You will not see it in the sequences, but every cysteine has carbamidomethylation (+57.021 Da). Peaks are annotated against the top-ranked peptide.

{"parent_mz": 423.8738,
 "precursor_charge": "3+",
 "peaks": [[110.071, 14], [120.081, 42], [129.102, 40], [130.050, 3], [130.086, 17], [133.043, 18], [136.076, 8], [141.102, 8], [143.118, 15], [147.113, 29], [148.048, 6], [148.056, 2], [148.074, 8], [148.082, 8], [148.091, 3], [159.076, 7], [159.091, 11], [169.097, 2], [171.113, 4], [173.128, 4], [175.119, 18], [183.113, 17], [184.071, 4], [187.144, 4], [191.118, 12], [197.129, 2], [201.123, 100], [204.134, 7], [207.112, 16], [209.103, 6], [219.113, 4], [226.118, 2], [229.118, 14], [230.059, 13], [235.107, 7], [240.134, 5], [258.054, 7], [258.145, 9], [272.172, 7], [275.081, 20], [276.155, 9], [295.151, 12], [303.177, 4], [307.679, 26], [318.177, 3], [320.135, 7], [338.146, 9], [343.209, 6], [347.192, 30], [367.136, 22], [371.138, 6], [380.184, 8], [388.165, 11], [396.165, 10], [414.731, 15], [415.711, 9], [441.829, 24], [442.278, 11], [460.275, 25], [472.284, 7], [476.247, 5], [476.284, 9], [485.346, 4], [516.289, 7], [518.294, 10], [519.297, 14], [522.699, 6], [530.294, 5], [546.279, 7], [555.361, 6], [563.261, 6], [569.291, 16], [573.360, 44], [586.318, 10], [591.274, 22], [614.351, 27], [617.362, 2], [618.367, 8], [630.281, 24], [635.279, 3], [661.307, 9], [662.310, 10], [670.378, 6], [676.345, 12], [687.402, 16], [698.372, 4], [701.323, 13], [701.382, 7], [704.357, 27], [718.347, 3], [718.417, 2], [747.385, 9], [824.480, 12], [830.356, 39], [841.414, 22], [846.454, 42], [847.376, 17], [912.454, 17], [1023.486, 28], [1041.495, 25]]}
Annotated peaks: no assignments
Top candidate: none found
Measured neutral mass: 1268.600 Da

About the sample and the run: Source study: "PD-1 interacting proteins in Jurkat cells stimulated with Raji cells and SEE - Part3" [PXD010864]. In terms of species, the sample is from Homo sapiens. Digested with trypsin. Spectra were acquired on Orbitrap Fusion Lumos. Note that fragments of known charge are reported as if singly charged.